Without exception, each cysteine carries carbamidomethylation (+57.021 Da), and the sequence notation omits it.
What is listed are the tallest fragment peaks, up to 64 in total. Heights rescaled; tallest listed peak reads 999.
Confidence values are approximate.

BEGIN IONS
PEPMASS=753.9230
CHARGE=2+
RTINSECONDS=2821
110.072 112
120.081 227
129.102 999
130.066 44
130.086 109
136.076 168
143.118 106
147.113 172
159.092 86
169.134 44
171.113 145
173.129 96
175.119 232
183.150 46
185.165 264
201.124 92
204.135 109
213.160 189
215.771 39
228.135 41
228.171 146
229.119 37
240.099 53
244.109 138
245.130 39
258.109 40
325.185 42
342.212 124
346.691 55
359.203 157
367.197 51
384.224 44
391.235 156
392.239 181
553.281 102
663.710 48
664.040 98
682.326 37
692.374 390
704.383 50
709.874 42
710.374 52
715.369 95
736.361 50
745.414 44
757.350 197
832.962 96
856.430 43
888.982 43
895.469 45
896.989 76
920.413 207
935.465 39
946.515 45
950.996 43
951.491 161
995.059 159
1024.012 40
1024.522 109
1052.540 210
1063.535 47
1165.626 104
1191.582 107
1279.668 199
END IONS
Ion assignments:
147.113 y1 +K
204.135 y2 +G
367.197 y3 +Y
553.281 y4 +W
682.326 y5 +E
951.491 y8 +GLV
1052.540 y9 +T
1165.626 y10 +I
1279.668 y11 +N
704.383 y12^2 +K
228.171 b2 +VK
342.212 b3 +N
129.102 y1-18
130.086 y1-17
325.185 b3-17
745.414 precursor-17^2
136.076 imm. Y
159.092 imm. W
Interpretation: VKNITGLVEWYGK [leaning]; else VKNLTGLVEWYGK [doubtful]
Leucine and isoleucine cannot be told apart here.
Neutral mass: 1505.831 Da

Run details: The protease used was trypsin. Data were collected on Q Exactive HF.